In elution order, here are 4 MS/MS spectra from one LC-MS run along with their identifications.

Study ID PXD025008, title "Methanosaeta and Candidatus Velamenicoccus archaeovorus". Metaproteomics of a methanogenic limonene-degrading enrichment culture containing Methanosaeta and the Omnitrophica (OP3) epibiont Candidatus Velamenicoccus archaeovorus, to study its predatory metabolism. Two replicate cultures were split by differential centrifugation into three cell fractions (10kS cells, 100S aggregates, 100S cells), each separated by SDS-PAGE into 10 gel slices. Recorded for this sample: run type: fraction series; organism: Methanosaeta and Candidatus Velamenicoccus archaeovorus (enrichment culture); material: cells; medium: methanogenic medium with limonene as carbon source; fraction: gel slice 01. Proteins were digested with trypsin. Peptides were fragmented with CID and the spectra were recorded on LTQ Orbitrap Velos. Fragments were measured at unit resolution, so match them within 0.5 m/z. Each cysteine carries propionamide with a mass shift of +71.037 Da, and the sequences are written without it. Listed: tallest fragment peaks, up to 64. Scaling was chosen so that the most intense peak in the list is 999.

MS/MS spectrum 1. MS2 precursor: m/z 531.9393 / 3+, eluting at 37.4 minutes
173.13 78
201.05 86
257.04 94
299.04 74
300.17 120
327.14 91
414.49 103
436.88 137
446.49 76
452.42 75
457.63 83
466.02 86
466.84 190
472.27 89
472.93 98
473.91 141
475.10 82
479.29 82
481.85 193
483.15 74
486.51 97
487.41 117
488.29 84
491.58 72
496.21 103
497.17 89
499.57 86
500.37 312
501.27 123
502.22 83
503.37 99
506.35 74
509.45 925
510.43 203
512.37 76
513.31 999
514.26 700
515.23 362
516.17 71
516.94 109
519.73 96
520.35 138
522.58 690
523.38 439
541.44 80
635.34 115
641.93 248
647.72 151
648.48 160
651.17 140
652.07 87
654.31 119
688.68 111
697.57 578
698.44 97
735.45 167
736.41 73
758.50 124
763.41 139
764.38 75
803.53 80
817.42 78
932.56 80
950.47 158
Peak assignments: y5 513.31, y7 +NM 758.50, y9++ +TS 473.91, y13++ 697.57, b2 +SI 201.05, b3 +V 300.17, b9 950.47, b10++ +M 541.44, b9-H2O++ 466.84, a2 173.13, a5 506.35
Proposed peptide: SIVYANTSNMPVAAR
P(correct): 0.90
Molecular formula: C68H112N20O22S
Theoretical neutral mass: 1592.7981 Da
Explained intensity: 24%
Precursor neutral mass: 1592.796 Da
Order taken from the database: S1-I2, Y4-N6, T7-S8, P11-R15

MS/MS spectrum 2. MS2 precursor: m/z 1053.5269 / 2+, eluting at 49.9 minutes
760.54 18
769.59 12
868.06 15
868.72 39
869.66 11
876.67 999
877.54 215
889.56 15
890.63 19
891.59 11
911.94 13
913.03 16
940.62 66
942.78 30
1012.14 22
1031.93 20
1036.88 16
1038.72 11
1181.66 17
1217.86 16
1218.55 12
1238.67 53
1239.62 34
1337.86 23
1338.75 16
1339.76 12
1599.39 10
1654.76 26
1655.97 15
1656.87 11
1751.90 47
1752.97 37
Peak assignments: y7 760.54, y8 +E 889.56, y11 +GYE 1238.67, y12 +V 1337.86, y15 +PGY 1654.76, y16 +P 1751.90, y16++ 876.67, y18++ +GA 940.62, b9 868.72, b9 isotope 869.66, y11 isotope 1239.62, y12 isotope 1338.75, y16 isotope 1752.97
Proposed peptide: LIGAPPGYVGYEEGGQLTER
P(correct): 0.90
Molecular formula: C94H144N24O31
Theoretical neutral mass: 2105.0429 Da
Explained intensity: 74%
Precursor neutral mass: 2105.039 Da
Order taken from the database: G3-A4, P6-Y8, G10-E12, G14-R20

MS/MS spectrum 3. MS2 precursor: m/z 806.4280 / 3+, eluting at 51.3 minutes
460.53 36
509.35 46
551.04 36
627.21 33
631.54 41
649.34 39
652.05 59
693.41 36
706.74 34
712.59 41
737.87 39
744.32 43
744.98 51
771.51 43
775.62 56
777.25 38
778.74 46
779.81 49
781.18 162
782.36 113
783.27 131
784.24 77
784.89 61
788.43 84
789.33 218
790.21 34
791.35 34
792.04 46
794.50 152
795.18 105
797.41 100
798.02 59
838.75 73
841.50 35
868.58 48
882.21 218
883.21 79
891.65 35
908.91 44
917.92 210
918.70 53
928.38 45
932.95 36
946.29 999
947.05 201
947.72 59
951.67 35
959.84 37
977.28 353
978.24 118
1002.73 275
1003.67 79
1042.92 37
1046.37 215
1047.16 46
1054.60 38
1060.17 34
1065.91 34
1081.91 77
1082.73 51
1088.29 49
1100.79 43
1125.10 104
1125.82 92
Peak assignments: y8 789.33, y15++ 781.18, y17++ +SD 882.21, y18++ +A 917.92, y19++ +G 946.29, y20++ +I 1002.73, y21++ +S 1046.37, y23++ +SA 1125.10, y8 isotope 790.21
Proposed peptide: APSASIGASDPALILYTSGSTGRPK
P(correct): 0.90
Molecular formula: C105H173N29O36
Theoretical neutral mass: 2416.2598 Da
Explained intensity: 41%
Precursor neutral mass: 2416.262 Da
Order taken from the database: A1-P2, S3-A4, S9-D10, P11-T17, S18-K25

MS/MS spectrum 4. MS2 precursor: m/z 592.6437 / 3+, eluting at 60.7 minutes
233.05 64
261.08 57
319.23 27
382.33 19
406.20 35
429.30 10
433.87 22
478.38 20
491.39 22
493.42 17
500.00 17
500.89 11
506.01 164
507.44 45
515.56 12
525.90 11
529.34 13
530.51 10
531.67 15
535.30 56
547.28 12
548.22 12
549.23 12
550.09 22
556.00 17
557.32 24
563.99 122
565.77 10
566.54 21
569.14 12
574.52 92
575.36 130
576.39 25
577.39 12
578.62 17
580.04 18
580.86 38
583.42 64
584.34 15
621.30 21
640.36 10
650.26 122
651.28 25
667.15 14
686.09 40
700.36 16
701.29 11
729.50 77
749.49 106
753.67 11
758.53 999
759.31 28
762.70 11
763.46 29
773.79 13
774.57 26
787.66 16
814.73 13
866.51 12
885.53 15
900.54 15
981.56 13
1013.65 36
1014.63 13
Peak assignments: y3 +GSR 319.23, y4 +S 406.20, y5 +E 535.30, y6 +D 650.26, y7 +L 763.46, y14++ 758.53, y14+++ 506.01, b2 +FL 261.08, b9 1013.65, b9++ 507.44, b10++ +L 563.99, b11++ +D 621.30, b12++ +E 686.09, b13++ +S 729.50, b5-H2O 583.42, b5-H2O isotope 584.34, y6 isotope 651.28, b9 isotope 1014.63
Proposed peptide: FLPDKAIDLLDESGSR
P(correct): 0.99
Molecular formula: C78H126N20O27
Theoretical neutral mass: 1774.9101 Da
Explained intensity: 65%
Precursor neutral mass: 1774.909 Da
Order taken from the database: F1-L2, P3-L9, G14-R16